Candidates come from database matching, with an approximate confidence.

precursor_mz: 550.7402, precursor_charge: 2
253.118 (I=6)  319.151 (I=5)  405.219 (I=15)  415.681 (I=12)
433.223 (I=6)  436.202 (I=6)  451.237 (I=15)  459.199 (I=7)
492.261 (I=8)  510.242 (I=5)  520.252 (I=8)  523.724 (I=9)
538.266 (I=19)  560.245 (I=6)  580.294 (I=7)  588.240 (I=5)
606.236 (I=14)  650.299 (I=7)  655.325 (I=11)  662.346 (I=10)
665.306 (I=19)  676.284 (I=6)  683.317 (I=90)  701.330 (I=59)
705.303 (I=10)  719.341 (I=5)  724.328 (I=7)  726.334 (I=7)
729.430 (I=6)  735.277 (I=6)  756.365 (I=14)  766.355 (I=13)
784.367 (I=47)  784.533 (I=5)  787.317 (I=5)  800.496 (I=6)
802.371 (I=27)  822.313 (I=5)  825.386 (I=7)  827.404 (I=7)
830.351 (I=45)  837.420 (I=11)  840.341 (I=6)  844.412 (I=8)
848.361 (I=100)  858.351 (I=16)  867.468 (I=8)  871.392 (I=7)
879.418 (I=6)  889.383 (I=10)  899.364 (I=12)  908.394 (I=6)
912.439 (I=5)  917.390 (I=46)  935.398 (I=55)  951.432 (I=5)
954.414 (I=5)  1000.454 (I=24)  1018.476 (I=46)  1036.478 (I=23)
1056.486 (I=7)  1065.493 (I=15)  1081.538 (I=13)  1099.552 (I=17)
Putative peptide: ELAHSYM[Oxidation]SF
Posterior probability: 0.99
Explained intensity: 53%
Bond coverage: 7 of 8
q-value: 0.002
Precursor neutral mass: 1099.466 Da
Identified fragments:
253.118 (I=6)(y2)  319.151 (I=5)(none)  405.219 (I=15)(none)  415.681 (I=12)(b7-18^2)
433.223 (I=6)(b4-18)  436.202 (I=6)(none)  451.237 (I=15)(b4)  459.199 (I=7)(b8-18^2)
492.261 (I=8)(none)  510.242 (I=5)(none)  520.252 (I=8)(b5-18)  523.724 (I=9)(none)
538.266 (I=19)(b5)  560.245 (I=6)(none)  580.294 (I=7)(none)  588.240 (I=5)(none)
606.236 (I=14)(none)  650.299 (I=7)(none)  655.325 (I=11)(none)  662.346 (I=10)(none)
665.306 (I=19)(none)  676.284 (I=6)(none)  683.317 (I=90)(b6-18)  701.330 (I=59)(b6)
705.303 (I=10)(none)  719.341 (I=5)(none)  724.328 (I=7)(none)  726.334 (I=7)(none)
729.430 (I=6)(none)  735.277 (I=6)(none)  756.365 (I=14)(none)  766.355 (I=13)(none)
784.367 (I=47)(b7-64)  784.533 (I=5)(none)  787.317 (I=5)(y6)  800.496 (I=6)(none)
802.371 (I=27)(none)  822.313 (I=5)(none)  825.386 (I=7)(none)  827.404 (I=7)(none)
830.351 (I=45)(b7-18)  837.420 (I=11)(none)  840.341 (I=6)(y7-18)  844.412 (I=8)(none)
848.361 (I=100)(b7)  858.351 (I=16)(y7)  867.468 (I=8)(none)  871.392 (I=7)(none)
879.418 (I=6)(none)  889.383 (I=10)(none)  899.364 (I=12)(none)  908.394 (I=6)(none)
912.439 (I=5)(none)  917.390 (I=46)(b8-18)  935.398 (I=55)(b8)  951.432 (I=5)(none)
954.414 (I=5)(none)  1000.454 (I=24)(none)  1018.476 (I=46)(none)  1036.478 (I=23)(none)
1056.486 (I=7)(none)  1065.493 (I=15)(none)  1081.538 (I=13)(none)  1099.552 (I=17)(none)

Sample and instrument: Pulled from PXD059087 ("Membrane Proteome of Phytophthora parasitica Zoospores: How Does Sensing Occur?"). This sample is of Phytophthora nicotianae origin. Experimental condition: material: zoospore flagella membrane fraction; time: zoospore stage; medium: V8 liquid medium, then 2% water agar for 7 days, zoospores released in water; extract: membrane-enriched (Mem-PER), SDS-PAGE gel band in-gel tryptic digest. Protein digestion was performed with trypsin. What were the spectra measured on? timsTOF Pro.